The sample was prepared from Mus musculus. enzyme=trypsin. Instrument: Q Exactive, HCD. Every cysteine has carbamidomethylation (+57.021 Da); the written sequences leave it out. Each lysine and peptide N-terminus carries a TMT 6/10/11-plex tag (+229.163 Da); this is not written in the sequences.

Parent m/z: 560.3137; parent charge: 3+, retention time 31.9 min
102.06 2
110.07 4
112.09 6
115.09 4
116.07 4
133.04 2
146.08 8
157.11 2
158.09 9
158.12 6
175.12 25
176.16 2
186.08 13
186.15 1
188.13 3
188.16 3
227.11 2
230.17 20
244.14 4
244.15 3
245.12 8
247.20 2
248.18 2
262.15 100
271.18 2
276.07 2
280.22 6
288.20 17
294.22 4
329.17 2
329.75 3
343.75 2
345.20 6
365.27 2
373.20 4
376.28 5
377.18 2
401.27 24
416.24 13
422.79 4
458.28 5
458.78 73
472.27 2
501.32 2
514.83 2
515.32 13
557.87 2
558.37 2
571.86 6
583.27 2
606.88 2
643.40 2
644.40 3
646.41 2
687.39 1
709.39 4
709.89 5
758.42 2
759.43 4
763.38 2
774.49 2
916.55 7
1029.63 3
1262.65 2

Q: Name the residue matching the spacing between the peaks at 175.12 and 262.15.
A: The distance between the peaks is 87.03, which fits the residue mass of serine (S), 87.03.

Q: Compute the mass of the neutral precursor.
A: Evaluating 3 × (m/z − 1.00728) gives 1677.919 Da.

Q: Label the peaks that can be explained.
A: y1 (175.12), y2 (262.15), y3 (377.18), y6 (763.38), b1++ (294.22), b2++ (343.75), b3++ (401.27), b4 (916.55), b4++ (458.78), b5 (1029.63), b5++ (515.32), b6++ (571.86), b8++ (709.39), y1-H2O (157.11), y1-NH3 (158.09), y2-H2O (244.14), y2-NH3 (245.12), int. CD (276.07), Imm-R-NH3 (112.09), Imm-C(cam) (133.04), cleaved tag (230.17), b8++ iso1 (709.89)

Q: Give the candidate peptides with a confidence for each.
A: KVDDIICDSR
Estimated confidence: almost certain, 99%

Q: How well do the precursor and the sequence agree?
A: The mass error is +4.0 ppm, as the calculated m/z is 560.3115.